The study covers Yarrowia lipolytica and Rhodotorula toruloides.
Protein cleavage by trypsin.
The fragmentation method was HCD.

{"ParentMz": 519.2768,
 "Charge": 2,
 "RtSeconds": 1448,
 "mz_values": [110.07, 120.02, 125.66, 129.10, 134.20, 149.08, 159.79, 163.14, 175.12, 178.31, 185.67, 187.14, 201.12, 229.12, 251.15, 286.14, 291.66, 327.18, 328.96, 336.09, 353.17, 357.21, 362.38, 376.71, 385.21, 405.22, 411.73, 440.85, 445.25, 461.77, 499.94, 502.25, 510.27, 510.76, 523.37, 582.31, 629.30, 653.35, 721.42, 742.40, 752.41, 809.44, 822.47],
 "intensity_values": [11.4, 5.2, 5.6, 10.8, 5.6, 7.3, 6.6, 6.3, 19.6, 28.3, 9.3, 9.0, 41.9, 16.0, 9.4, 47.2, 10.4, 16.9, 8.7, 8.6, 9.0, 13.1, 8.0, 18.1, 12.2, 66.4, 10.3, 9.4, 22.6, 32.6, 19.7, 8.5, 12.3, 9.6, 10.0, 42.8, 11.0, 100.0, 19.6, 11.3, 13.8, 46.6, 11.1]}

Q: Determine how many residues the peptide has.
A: Its length is 10 residues.

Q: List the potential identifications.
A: DLGVAHNGVR
Match confidence: 99%

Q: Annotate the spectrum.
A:
653.35  y6
405.22  y8^2
286.14  b3
809.44  y8
582.31  y5
201.12  a2
461.77  y9^2
445.25  y4
175.12  y1
376.71  y7^2
327.18  y6^2
229.12  b2
752.41  y7
357.21  a4
510.27  precursor-H2O^2
385.21  b4
110.07  H immonium
291.66  y5^2
510.76  precursor-NH3^2